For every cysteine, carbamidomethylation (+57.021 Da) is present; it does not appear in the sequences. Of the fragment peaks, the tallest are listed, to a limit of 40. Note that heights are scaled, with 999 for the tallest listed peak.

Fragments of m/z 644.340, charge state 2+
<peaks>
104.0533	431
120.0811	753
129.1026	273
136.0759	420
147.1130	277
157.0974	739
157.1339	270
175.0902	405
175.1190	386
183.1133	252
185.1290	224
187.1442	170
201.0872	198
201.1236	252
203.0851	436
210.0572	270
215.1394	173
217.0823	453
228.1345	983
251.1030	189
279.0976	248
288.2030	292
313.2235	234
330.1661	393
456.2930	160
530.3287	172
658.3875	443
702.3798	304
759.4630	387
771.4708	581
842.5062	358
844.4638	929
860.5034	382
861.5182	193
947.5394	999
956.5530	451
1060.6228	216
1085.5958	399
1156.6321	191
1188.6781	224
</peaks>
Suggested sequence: MAENALQELLR
Certainty: almost certain
Also possible: none
Chemical formula: C54H94N16O18S
Calculated monoisotopic mass: 1286.6653 Da
Intensity explained: 30%
Cleavages seen: 9 of 10
Neutral mass: 1286.665 Da
Order taken from the database: E8-L9
Assigned peaks: y1 at 175.12; y2 at 288.20; y4 at 530.33; y5 at 658.39; y6 at 771.47; y7 at 842.51; y8 at 956.55; y9 at 1085.60; y10 at 1156.63; b2 at 203.09; a2 at 175.09; imm M at 104.05

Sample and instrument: Enzymatic digestion was performed using trypsin. These spectra were measured on Q Exactive HF.